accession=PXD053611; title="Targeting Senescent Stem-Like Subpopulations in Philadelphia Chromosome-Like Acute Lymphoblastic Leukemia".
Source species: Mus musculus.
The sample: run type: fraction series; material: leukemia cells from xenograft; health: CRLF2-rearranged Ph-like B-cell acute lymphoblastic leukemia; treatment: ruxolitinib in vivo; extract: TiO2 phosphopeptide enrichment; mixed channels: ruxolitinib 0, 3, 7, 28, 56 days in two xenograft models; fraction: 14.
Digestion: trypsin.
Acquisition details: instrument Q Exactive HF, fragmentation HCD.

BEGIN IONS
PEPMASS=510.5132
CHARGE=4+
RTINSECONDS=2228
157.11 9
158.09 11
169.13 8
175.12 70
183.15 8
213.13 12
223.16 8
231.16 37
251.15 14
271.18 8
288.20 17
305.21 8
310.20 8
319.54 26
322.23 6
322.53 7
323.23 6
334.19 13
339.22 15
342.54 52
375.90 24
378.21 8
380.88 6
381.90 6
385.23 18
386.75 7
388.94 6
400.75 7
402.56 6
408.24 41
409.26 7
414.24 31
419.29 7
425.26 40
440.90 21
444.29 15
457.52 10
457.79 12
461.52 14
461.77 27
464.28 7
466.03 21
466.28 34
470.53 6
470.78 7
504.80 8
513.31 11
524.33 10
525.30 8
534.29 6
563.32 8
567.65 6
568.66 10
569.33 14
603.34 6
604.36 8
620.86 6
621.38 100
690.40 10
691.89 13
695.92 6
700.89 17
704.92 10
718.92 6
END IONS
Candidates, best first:
1. [TMTpro]-RPIERS[Phospho]QS[Phospho]PVHLR, probability 99%
Monoisotopic mass: 2038.0199 Da
Precursor mass error: +1.9 ppm
Cleavages seen: 8 of 12
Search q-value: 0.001
Protein match: Msx2-interacting protein (Spen, Q62504)
Location: 742-754
Neutral mass: 2038.024 Da
Order taken from the database: P2-E4, S6-S8
Marked peaks: y1-H2O 157.11; y1-NH3 158.09; y1 175.12; y3++ 213.13; internal-HL-CO 223.16; b1++ 231.16; internal-HL 251.15; y2-NH3 271.18; y2 288.20; intact tag 305.21; b5+++ 319.54; internal-PVH 334.19; b4++ 400.75; y3-NH3 408.24; y3 425.26; b6-H3PO4++ 513.31; y4 524.33; y5-NH3 604.36; y5 621.38; y6-H3PO4 690.40